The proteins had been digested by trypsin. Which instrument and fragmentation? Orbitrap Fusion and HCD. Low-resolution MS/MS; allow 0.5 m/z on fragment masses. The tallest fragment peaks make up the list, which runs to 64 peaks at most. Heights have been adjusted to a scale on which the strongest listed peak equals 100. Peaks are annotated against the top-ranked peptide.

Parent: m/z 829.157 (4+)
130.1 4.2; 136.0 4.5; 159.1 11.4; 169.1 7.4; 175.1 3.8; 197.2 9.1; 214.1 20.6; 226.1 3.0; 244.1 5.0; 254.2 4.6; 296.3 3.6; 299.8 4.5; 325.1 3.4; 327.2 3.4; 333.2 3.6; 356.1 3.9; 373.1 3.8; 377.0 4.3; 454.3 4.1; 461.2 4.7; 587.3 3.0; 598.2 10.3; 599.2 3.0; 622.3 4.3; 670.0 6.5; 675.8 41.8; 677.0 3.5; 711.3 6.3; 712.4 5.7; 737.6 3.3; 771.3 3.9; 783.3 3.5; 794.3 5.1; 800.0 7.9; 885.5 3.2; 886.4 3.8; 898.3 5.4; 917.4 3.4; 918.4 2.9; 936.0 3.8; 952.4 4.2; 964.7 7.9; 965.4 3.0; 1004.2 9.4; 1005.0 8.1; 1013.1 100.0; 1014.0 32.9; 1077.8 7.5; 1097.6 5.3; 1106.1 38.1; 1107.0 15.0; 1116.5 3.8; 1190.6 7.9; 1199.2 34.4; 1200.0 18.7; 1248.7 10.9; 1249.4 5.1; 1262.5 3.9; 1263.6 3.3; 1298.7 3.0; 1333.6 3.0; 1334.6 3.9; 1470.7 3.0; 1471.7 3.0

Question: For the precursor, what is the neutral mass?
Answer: The m/z less the proton mass (1.00728), all multiplied by 4, is 3312.599 Da.

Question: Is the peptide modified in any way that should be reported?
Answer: Negative.

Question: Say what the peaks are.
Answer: 175.1: y1 +R | 333.2: y3 +GT | 461.2: y4 +Q | 598.2: y5 +H | 299.8: y5²⁺ | 711.3: y6 +I | 952.4: y8 +QL | 1262.5: y10 +FY | 1333.6: y11 +A | 1470.7: y12 +H | 885.5: y15²⁺ +NGQ | 936.0: y16²⁺ +T | 964.7: y17²⁺ +G | 1013.1: y18²⁺ +P | 675.8: y18³⁺ | 1077.8: y19²⁺ +E | 1106.1: y20²⁺ +G | 1199.2: y21²⁺ +W | 1248.7: y22²⁺ +V | 214.1: b2 +VN | 377.0: b3 +Y | 622.3: b6 +STG | 917.4: b9 +PVV | 1004.2: y18-H2O²⁺ | 197.2: b2-NH3 | 136.0: immonium Y | 159.1: immonium W | 599.2: y5 M+1 | 1263.6: y10 M+1 | 1471.7: y12 M+1

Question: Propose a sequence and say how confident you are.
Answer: VNYSTGPVVWGEPGTNGQHAFYQLIHQGTR
Chance of being right: 0.99

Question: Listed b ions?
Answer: b2, b3, b6 and b9.